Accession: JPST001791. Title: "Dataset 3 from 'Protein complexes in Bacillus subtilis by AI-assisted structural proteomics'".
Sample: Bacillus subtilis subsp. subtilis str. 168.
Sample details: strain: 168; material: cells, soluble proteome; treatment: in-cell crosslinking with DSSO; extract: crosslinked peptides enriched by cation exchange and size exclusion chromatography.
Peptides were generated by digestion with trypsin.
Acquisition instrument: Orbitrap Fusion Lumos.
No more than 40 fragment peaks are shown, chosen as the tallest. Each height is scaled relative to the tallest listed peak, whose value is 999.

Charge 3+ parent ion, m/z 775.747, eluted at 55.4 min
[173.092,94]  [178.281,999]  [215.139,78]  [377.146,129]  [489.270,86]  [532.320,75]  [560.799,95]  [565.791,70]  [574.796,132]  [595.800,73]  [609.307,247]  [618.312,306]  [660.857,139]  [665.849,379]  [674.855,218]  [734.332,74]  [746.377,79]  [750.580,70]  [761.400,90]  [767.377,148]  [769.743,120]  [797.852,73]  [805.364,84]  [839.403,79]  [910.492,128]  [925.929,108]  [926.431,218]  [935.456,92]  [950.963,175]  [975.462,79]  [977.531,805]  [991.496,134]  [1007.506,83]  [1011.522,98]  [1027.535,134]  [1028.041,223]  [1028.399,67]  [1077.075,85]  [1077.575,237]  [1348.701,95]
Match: TAVSFFRTTHSIPDSYGIVVK (highly likely, 90%)
Mods: none
Molecular formula: C107H165N27O31
Theoretical neutral mass: 2324.2165 Da
Bond coverage: 6 of 20
Protein's organism: Bacillus subtilis
Measured neutral mass: 2324.219 Da
Residues whose order the peaks leave open: T1-A2, S4-T9, P13-K21
Peak labels: 977.53 y9+, 489.27 y9++, 1027.54 y18++, 1077.08 y19++, 173.09 b2+, 1011.52 b9+, 574.80 b10++, 618.31 b11++, 1348.70 b12+, 674.86 b12++, 565.79 b10-H2O++, 609.31 b11-H2O++, 665.85 b12-H2O++, 769.74 precursor-H2O+++, 1028.04 y18++ isotope